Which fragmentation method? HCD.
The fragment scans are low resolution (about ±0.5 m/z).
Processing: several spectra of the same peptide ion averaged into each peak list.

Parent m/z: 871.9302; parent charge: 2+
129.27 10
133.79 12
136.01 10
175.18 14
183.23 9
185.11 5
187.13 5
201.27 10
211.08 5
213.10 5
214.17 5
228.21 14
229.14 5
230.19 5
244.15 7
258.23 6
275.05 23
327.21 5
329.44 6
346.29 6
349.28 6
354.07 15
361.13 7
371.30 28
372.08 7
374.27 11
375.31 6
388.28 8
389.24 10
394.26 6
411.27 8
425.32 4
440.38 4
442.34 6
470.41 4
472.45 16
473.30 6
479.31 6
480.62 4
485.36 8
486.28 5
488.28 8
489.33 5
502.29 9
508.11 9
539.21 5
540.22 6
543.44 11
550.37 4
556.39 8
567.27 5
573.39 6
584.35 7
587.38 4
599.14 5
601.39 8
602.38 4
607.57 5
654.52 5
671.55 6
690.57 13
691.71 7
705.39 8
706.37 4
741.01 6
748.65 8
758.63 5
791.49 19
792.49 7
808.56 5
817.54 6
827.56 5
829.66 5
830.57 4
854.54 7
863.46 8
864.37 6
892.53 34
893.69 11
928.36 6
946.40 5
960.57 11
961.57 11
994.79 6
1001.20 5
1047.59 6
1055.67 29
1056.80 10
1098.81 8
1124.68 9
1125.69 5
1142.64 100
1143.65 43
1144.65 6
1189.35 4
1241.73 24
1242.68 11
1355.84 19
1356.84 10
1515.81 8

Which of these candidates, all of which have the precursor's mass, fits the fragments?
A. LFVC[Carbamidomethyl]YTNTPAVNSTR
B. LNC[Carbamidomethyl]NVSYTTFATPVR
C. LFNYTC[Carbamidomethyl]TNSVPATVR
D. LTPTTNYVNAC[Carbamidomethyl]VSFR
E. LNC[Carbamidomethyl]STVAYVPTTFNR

Selected: B, LNC[Carbamidomethyl]NVSYTTFATPVR.

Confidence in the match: 99%
Annotated peaks: 1142.64 y_10, 1143.65 y_10 M+1, 892.53 y_8, 1055.67 y_9, 371.30 y_3, 1241.73 y_11, 791.49 y_7, 1355.84 y_12, 472.45 y_4, 175.18 y_1, 228.21 b_2, 690.57 y_6, 1242.68 y_11 M+1, 893.69 y_8 M+1, 543.44 y_5, 1356.84 y_12 M+1, 1056.80 y_9 M+1, 136.01 Y immonium, 502.29 b_4, 1124.68 y_10-H2O, 388.28 b_3, 485.36 b_4-NH3, 601.39 b_5, 1515.81 y_13, 584.35 b_5-NH3, 792.49 y_7 M+1, 691.71 y_6 M+1, 573.39 a_5, 473.30 y_4 M+1, 211.08 b_2-NH3, 758.63 y_13²⁺